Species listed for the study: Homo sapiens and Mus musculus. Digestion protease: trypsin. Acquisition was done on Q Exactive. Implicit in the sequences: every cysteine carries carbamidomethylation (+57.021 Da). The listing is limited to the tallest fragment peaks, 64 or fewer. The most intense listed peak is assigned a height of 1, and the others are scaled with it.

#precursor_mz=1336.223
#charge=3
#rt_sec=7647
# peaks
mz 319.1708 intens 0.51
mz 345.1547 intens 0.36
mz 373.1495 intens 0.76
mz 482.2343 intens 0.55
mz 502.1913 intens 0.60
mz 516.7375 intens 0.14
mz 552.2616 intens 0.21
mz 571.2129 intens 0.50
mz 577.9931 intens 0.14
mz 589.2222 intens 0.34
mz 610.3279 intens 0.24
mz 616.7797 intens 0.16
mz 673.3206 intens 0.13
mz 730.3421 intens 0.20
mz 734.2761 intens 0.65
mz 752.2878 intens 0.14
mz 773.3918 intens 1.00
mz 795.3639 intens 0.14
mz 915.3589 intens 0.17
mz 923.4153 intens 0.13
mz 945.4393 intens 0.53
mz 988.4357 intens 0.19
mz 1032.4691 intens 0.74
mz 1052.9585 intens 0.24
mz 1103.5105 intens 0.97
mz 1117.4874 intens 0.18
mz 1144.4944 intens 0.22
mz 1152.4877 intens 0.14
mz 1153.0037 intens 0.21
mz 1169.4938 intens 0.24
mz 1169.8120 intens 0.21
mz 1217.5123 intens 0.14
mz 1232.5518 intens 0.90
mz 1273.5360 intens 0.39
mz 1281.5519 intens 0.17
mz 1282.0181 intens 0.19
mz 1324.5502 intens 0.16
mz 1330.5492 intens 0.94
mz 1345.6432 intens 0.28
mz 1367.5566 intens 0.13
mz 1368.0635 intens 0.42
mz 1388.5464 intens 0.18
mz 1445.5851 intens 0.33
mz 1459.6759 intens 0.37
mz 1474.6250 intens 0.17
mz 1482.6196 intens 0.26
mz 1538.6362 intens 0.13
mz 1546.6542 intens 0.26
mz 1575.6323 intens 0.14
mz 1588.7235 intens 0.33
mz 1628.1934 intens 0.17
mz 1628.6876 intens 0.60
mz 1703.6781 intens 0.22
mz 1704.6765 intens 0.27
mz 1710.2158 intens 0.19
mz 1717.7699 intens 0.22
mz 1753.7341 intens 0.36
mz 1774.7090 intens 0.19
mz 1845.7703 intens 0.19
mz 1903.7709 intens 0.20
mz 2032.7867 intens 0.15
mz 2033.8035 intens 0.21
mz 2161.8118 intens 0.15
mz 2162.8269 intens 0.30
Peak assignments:
  319.1708 y(3)+
  482.2343 y(4)+
  610.3279 y(5)+
  773.3918 y(6)+
  945.4393 y(8)+
  1032.4691 y(9)+
  516.7375 y(9)++
  1103.5105 y(10)+
  552.2616 y(10)++
  1232.5518 y(11)+
  616.7797 y(11)++
  1345.6432 y(12)+
  673.3206 y(12)++
  1459.6759 y(13)+
  730.3421 y(13)++
  1588.7235 y(14)+
  1717.7699 y(15)+
  923.4153 y(16)++
  1152.4877 y(20)++
  1281.5519 y(22)++
  1367.5566 y(24)++
  1482.6196 y(26)++
  1546.6542 y(27)++
  1628.1934 y(28)++
  373.1495 b(3)+
  502.1913 b(4)+
  589.2222 b(5)+
  752.2878 b(6)+
  915.3589 b(7)+
  1144.4944 b(9)+
  1273.5360 b(10)+
  1330.5492 b(11)+
  1445.5851 b(12)+
  1703.6781 b(14)+
  1774.7090 b(15)+
  1903.7709 b(16)+
  2032.7867 b(17)+
  2161.8118 b(18)+
  571.2129 b(5)-H2O+
  734.2761 b(6)-H2O+
  345.1547 a(3)+
  1628.6876 y(28)++ isotope
  1704.6765 b(14)+ isotope
  2033.8035 b(17)+ isotope
  2162.8269 b(18)+ isotope
Leading candidate: (ac)-SGWESYYKTEGDEEAEEEQEENLEASGDYKYSGR
Assignment confidence: 99%
Modified residues: acetylation on the N-terminus
Formula: C170H240N42O71
Backbone bonds with an ion: 27 of 33
Protein match: X-ray repair cross-complementing protein 6 (XRCC6, P12956)
Precursor neutral mass: 4005.647 Da